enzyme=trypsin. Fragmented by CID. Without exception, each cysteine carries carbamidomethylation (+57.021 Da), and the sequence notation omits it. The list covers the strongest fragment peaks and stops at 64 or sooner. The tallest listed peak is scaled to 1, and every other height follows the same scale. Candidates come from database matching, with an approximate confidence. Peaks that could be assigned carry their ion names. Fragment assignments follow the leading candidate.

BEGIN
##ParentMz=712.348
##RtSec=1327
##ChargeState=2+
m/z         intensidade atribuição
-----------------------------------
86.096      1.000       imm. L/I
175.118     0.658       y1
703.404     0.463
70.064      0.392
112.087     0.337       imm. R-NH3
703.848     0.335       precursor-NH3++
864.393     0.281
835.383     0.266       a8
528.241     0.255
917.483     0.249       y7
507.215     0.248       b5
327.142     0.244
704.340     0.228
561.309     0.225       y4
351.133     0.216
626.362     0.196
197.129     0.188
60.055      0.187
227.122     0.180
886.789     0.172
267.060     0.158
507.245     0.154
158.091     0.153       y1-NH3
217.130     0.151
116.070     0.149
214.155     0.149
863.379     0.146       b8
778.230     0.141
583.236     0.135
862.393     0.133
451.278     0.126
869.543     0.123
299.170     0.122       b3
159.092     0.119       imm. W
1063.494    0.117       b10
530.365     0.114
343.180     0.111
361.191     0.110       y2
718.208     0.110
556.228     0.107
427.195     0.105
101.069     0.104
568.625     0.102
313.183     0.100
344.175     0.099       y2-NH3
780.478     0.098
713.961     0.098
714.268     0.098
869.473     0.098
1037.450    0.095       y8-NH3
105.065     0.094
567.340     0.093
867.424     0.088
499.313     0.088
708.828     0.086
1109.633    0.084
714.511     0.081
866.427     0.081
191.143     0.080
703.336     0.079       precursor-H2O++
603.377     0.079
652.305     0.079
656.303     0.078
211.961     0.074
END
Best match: IANADNLESIWR + a sodium ion in place of a proton (+21.982 Da) (site open)
Est. probability: 40%
Close rivals: n/a
Neutral mass: 1422.681 Da